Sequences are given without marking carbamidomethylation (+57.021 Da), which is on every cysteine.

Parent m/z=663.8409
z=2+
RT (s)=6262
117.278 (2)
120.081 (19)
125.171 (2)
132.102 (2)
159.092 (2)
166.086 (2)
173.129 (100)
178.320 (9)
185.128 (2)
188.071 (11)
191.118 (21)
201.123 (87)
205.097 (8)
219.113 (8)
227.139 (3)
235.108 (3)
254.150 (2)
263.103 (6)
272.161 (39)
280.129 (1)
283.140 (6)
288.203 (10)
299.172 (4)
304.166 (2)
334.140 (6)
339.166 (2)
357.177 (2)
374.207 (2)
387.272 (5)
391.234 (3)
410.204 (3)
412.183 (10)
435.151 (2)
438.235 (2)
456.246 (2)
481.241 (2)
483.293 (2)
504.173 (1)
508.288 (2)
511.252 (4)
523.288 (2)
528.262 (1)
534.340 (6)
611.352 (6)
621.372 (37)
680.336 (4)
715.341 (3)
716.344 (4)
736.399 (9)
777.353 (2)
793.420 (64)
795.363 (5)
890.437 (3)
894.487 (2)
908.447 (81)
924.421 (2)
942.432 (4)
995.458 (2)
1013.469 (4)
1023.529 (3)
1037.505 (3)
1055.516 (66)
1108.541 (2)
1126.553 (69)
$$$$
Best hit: SLAFDGDSFVRL
Posterior probability: 0.99
Modifications: none
Elemental formula: C60H91N15O19
Calculated mass: 1325.6616 Da
Precursor mass error: +4.3 ppm
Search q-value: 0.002
Protein: IgGFc-binding protein (FCGBP, Q9Y6R7)
Taxon: Homo sapiens
Precursor neutral mass: 1325.667 Da
Labelled peaks:
a2+: 173.129
b2+: 201.123
y8+: 908.447
y10+: 1126.553
y9+: 1055.516
y7+: 793.420
b3+: 272.161
y5+: 621.372
AF-CO internal: 191.118
imm(F): 120.081
y2+: 288.203
y6+: 736.399
AF internal: 219.113
AFD internal: 334.140
y4+: 534.340
FD internal: 263.103
y3+: 387.272
SF internal: 235.108
y8-H2O+: 890.437
y9-H2O+: 1037.505
y10-H2O+: 1108.541
b3-H2O+: 254.150
LA internal: 185.128
FDGD internal: 435.151
y1+: 132.102
y9++: 528.262

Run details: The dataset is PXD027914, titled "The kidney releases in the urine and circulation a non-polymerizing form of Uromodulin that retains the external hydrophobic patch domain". The sample was sourced from Homo sapiens. Experimental condition: method: Orbitrap Fusion Lumos, chymotrypsin digest, EThcD. The peptides result from digestion with chymotrypsin. Fragmented by HCD.